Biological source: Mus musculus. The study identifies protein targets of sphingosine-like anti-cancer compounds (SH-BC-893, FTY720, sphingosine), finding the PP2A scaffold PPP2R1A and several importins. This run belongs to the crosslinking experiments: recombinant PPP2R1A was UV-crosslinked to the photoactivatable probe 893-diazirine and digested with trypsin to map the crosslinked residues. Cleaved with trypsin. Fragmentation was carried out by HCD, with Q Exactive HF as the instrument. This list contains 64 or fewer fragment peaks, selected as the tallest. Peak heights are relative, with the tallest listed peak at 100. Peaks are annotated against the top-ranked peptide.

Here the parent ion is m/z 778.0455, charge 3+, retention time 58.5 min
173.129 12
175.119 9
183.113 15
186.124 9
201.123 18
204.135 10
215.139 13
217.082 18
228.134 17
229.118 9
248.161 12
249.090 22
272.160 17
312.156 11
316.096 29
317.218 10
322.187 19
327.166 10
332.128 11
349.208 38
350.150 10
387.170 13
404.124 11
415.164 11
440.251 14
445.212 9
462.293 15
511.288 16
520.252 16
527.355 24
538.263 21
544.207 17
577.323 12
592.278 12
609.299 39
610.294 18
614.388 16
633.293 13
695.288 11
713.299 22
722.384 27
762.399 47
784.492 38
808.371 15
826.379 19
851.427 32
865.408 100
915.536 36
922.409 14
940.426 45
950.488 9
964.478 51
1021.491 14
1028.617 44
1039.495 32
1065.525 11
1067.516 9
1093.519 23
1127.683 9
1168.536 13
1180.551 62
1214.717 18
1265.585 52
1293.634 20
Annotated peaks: y2 248.161; y3 349.208; y4 462.293; y5 577.323; y7 762.399; y8 865.408; y9 964.478; y10 1093.519; y11 1180.551; y12 1293.634; b2 249.090; b5 610.294; b6 713.299; b7 826.379; b8 940.426; b9 1039.495; y10-H2O^2+ 538.263; b3-H2O 332.128; b4-H2O 445.212; b5-H2O 592.278; b6-H2O 695.288; b7-H2O 808.371; b8-H2O 922.409; b9-H2O 1021.491; LS-CO internal 173.129; LS-H2O internal 183.113; LS internal 201.123; TL internal 215.139; SE internal 217.082; IN internal 228.134; EV internal 229.118; CGQD internal 404.124
Top hit: M(ox)TTLFCINVLSEVCGQDITTK
Assignment confidence: 0.99
Elemental formula: C99H166N24O34S3; Theoretical neutral mass: 2331.1160 Da; Mass error: -0.6 ppm; Cleavages seen: 15 of 20; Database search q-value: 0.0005; From protein: Serine/threonine-protein phosphatase 2A 65 kDa regulatory subunit A alpha isoform (Ppp2r1a, Q76MZ3); Location: 499-519; Species: Mus musculus; Observed mass: 2331.115 Da